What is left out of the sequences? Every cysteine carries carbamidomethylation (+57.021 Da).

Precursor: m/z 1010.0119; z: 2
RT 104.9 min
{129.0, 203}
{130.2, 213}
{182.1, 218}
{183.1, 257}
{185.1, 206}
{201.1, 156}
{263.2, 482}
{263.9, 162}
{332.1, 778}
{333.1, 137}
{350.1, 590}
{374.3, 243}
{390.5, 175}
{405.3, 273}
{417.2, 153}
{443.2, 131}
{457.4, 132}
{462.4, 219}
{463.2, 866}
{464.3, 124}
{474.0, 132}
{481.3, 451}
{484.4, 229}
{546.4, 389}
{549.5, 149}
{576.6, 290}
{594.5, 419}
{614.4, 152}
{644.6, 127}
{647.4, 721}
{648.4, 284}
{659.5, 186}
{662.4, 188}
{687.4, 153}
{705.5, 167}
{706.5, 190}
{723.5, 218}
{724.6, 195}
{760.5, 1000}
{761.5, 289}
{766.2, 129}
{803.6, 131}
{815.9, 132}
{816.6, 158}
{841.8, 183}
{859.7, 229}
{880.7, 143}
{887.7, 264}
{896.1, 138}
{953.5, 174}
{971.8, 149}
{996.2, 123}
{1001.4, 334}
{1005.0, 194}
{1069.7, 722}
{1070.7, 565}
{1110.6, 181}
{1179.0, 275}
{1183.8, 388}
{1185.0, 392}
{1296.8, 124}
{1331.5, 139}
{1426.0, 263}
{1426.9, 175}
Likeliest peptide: DM(+15.99)SMLEINPLVLTGDGGLK, 99%
Modifications: oxidation on M2
Elemental formula: C86H147N21O30S2
Theoretical neutral mass: 2018.0064 Da
Mass error: +1.4 ppm
Intensity explained: 57%
Backbone bonds with an ion: 12 of 18
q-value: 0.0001
Protein match: Succinate--CoA ligase [ADP-forming] subunit beta (sucC, A0A1S1P7B2)
Precursor neutral mass: 2018.009 Da
Matched peaks: 130.2 [y1-NH3] | 263.2 [b2] | 332.1 [b3-H2O] | 350.1 [b3] | 374.3 [y4] | 463.2 [b4-H2O] | 464.3 [b4-H2O M+1] | 481.3 [b4] | 546.4 [y6] | 594.5 [b5] | 647.4 [y7] | 648.4 [y7 M+1] | 723.5 [b6] | 760.5 [y8] | 761.5 [y8 M+1] | 859.7 [y9] | 1001.4 [precursor-H2O++] | 1069.7 [y11] | 1070.7 [y11 M+1] | 1183.8 [y12] | 1296.8 [y13] | 1426.0 [y14] | 1426.9 [y14 M+1]

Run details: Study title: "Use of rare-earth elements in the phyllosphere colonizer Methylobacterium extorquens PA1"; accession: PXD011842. The sample derives from Methylorubrum extorquens PA1. Cells lysed in 8 M urea by sonication, reduced with TCEP, alkylated with iodoacetamide, trypsin-digested, C18-desalted; nanoLC on a 50 cm EASY-Spray C18 column, Orbitrap Fusion DDA top-speed with HCD and ion-trap MS2. Sample details: strain: PA1; material: bacterial cells. The proteins were cleaved with trypsin. Mass spectrometer: Orbitrap Fusion. Fragmentation method: HCD. Fragment masses are of low resolution, good to about 0.5 m/z.